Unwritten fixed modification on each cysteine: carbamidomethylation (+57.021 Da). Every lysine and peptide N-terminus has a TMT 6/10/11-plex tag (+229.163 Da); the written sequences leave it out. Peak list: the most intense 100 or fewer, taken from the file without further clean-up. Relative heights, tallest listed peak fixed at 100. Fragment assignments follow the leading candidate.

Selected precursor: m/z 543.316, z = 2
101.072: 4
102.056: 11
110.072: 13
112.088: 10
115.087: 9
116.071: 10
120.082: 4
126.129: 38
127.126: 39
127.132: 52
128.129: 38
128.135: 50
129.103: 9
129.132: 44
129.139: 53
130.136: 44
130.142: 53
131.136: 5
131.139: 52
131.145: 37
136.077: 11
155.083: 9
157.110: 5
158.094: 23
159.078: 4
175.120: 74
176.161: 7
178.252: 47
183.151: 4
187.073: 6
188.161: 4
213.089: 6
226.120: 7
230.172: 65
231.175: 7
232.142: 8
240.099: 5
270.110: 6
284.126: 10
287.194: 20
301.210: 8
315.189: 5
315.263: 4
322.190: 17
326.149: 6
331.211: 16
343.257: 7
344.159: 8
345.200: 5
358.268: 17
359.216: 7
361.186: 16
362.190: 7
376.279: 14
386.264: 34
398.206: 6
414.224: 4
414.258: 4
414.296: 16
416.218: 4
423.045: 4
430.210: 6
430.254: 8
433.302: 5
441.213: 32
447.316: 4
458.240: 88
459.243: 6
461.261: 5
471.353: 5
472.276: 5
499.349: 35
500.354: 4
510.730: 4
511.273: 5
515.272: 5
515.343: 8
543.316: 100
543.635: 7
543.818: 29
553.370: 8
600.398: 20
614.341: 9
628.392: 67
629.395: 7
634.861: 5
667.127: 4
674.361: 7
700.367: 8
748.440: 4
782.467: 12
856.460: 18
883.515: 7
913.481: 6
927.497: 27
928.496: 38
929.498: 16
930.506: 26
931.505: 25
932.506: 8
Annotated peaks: 175.120 is y1; 361.186 is y3; 458.240 is y4; 700.367 is y6; 287.194 is b1; 386.264 is b2; 499.349 is b3; 628.392 is b4; 782.467 is b6; 157.110 is y1-H2O; 158.094 is y1-NH3; 344.159 is y3-NH3; 441.213 is y4-NH3; 358.268 is a2; 471.353 is a3; 600.398 is a4; 543.316 is precursor^2+; 284.126 is int. EPG; 102.056 is imm E; 112.088 is imm R-NH3; 230.172 is cleaved tag; 126.129 is reporter ion; 127.126 is reporter ion; 127.132 is reporter ion; 128.129 is reporter ion; 128.135 is reporter ion; 129.132 is reporter ion; 129.139 is reporter ion; 130.136 is reporter ion; 130.142 is reporter ion; 131.136 is reporter ion; 131.139 is reporter ion; 131.145 is reporter ion; 231.175 is cleaved tag iso1; 362.190 is y3 iso1; 459.243 is y4 iso1; 500.354 is b3 iso1; 543.818 is precursor^2+ iso1; 629.395 is b4 iso1
Best match: GVLEPGER (confident)
Calculated monoisotopic mass: 1084.6080 Da | Share of listed intensity explained: 68% | Backbone bonds with an ion: 7 of 7 | Protein match: Transcriptional regulator, GntR family (Dhaf_0088, B8FY52) | Termini: one end was not made by the enzyme | Residues the ladder does not order: none

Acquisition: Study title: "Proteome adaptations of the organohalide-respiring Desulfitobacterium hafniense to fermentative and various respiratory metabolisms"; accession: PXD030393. The sample derives from Desulfitobacterium hafniense DCB-2. Enzymatic digestion was performed using trypsin. Tandem mass spectra were obtained on Orbitrap Fusion Lumos by means of HCD fragmentation.